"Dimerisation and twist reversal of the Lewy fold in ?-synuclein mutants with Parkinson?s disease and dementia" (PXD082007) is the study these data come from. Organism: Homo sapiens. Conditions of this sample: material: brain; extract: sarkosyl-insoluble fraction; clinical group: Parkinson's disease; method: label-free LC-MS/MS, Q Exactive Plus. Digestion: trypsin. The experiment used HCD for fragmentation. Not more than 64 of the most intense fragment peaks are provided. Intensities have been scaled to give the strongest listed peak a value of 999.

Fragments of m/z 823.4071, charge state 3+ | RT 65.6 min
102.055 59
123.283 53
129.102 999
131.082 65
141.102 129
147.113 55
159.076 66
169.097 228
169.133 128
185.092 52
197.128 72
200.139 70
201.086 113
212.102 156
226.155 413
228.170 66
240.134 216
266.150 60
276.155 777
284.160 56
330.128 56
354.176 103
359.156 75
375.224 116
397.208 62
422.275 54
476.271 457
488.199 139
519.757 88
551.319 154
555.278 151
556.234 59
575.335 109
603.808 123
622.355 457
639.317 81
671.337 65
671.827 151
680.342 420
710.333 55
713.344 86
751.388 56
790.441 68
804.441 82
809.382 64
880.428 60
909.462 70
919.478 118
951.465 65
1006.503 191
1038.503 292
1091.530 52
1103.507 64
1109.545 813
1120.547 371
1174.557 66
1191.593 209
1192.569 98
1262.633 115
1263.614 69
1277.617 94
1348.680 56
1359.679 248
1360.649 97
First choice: ASAEEPKPVEAPAANSDQTVTVKE - firm
Mods: none
Theoretical neutral mass: 2467.2078 Da
Mass error: -3.4 ppm
Explained intensity: 81%
Bonds covered: 17 of 23
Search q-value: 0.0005
Protein: Brain acid soluble protein 1 (BASP1, P80723)
Location: 204-227
Organism: Homo sapiens
Observed mass: 2467.199 Da
Cleavage: one end was not made by the enzyme
Order not shown by the fragments: A1-S2, A3-E4, P6-K7, P8-V9, Q18-T19, K23-E24
Annotated peaks:
y2 276.16
y3 375.22
y4 476.27
y5 575.34
y7 804.44
y8 919.48
y9 1006.50
y10 1120.55
y11 1191.59
y12 1262.63
y13 1359.68
y13 2+ 680.34
b2 159.08
b4 359.16
b5 488.20
b7 713.34
b9 909.46
b10 1038.50
b10 2+ 519.76
b11 1109.55
b11 2+ 555.28
b12 2+ 603.81
b13 1277.62
b13 2+ 639.32
b14 1348.68
y10-NH3 1103.51
y11-NH3 1174.56
y13-H2O 2+ 671.34
y13-NH3 2+ 671.83
b3-H2O 212.10
b11-H2O 1091.53
a2 131.08
internal AP-CO 141.10
internal AP 169.10
internal PV-CO 169.13
internal PV 197.13
internal AE 201.09
internal PK 226.16
internal VK 228.17
internal APA 240.13
internal AEE 330.13
internal PAAN 354.18
internal PVEA 397.21
internal PKPV 422.28
internal PKPVE 551.32
internal PAANSD 556.23
internal PKPVEA 622.36
E immonium 102.06